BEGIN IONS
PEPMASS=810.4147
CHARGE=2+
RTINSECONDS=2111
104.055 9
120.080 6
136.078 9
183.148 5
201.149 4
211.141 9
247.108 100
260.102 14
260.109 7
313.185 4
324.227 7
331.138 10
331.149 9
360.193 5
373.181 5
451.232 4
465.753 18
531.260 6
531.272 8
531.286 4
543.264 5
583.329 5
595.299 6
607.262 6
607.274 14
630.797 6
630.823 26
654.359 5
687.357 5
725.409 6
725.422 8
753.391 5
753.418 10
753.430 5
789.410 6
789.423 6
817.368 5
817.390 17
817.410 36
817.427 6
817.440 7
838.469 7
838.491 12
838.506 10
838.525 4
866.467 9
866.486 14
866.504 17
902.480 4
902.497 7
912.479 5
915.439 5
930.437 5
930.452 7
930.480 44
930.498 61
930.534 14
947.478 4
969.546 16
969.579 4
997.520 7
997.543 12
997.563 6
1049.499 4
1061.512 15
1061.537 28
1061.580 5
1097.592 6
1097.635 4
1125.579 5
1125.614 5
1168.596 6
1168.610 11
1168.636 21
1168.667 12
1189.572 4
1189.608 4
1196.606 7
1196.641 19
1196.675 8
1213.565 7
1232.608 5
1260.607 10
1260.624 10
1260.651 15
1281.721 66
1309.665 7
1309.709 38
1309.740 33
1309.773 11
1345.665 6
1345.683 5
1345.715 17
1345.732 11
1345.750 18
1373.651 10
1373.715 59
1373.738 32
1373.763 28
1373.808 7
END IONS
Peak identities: [(247.11, "y2+"), (360.19, "y3+"), (607.27, "b5+"), (817.41, "b7+"), (930.50, "b8+"), (465.75, "b8++"), (1061.54, "b9+"), (531.27, "b9++"), (1189.57, "b10+"), (595.30, "b10++"), (1260.62, "b11+"), (630.82, "b11++"), (1373.72, "b12+"), (687.36, "b12++"), (1097.59, "y10-NH3+"), (1168.61, "y11-NH3+"), (753.42, "b7-CH4SO+"), (866.50, "b8-CH4SO+"), (912.48, "b8-H2O+"), (997.54, "b9-CH4SO+"), (1196.64, "b11-CH4SO+"), (1309.71, "b12-CH4SO+"), (789.41, "a7+"), (902.50, "a8+"), (1345.72, "a12+"), (313.19, "internal QAL"), (324.23, "internal PLL"), (331.15, "internal MQA"), (583.33, "internal PLLMQ"), (654.36, "internal PLLMQA"), (104.06, "imm(M)")]
Call: M[Oxidation]RMATPLLMQALPM (confidence 55%); or MRM[Oxidation]ATPLLMQALPM (confidence 40%)
Positional isomers that this scan does not fully resolve.
From protein: HLA class II histocompatibility antigen gamma chain (CD74, P04233)

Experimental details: Species of origin: Homo sapiens. Sample conditions: run type: fraction series; strain: IHW09023; material: HLA-homozygous B lymphoblastoid cells; medium: RPMI with 15% fetal bovine serum and sodium pyruvate; extract: HLA-DQ-bound peptides (SPVL3 antibody affinity eluate); fraction: RP-HPLC fraction 26. Take into account that no protease digestion was applied to these peptides. Spectra from TripleTOF 5600.